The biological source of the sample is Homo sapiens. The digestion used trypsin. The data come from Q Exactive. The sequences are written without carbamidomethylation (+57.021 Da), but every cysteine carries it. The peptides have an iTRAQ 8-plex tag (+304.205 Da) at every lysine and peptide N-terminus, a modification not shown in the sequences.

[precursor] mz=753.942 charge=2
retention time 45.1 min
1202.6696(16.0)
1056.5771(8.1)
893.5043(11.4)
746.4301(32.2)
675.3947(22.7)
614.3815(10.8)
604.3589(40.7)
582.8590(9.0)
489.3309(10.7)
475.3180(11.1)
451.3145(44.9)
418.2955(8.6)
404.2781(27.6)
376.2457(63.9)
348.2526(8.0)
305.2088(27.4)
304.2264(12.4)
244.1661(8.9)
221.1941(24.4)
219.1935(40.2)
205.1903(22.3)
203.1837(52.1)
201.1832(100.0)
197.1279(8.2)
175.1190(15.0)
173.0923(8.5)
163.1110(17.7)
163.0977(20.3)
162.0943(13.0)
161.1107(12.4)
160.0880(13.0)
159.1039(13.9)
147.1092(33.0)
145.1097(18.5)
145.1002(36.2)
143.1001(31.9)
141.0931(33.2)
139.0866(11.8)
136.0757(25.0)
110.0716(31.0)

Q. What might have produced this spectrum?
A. ALDAAFYK
P(correct): 0.99

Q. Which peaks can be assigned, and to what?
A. immonium Y = 136.0757, whole tag = 305.2088, a1 = 348.2526, b1 = 376.2457, y1 = 451.3145, b2 = 489.3309, b3 = 604.3589, y2 = 614.3815, b4 = 675.3947, b5 = 746.4301, b6 = 893.5043, b7 = 1056.5771

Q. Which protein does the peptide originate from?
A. RNA-binding protein RO60 (RO60, P10155), residues 352 to 359.

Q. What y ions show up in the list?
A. y1 and y2.

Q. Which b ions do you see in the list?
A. b1, b2, b3, b4, b5, b6 and b7.

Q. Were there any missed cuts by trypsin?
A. Count: 0.